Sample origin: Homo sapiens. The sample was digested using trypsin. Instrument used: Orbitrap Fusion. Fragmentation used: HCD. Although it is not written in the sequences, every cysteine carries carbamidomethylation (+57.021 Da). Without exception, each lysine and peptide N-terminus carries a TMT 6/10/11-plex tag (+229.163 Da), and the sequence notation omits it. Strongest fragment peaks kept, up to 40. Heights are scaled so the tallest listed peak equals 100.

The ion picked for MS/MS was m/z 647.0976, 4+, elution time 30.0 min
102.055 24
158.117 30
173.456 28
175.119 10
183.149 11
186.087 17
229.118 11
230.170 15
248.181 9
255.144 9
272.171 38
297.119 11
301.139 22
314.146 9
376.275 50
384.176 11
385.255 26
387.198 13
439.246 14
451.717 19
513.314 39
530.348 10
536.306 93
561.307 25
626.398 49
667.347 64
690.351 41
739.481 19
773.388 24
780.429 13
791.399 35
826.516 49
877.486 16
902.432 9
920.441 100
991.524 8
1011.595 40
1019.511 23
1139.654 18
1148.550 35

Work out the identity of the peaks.
175.12	y1
272.17	y2
385.26	y3
513.31	y4
626.40	y5
739.48	y6
826.52	y7
1011.60	y9
1139.65	y10
561.31	b3
690.35	b4
791.40	b5
920.44	b6
1019.51	b7
1148.55	b8
255.14	y2-NH3
773.39	b5-H2O
902.43	b6-H2O
186.09	int. GQ
229.12	int. EV
314.15	int. GQQ
102.06	imm E
230.17	intact tag

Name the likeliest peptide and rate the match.
TTEETEVELGQQGQSLLQLPR, confident, 99%

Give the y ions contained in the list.
y1, y2, y3, y4, y5, y6, y7, y9 and y10.

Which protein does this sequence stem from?
Sperm acrosome developmental regulator (SPACDR, Q8IZ16), residues 85 to 105.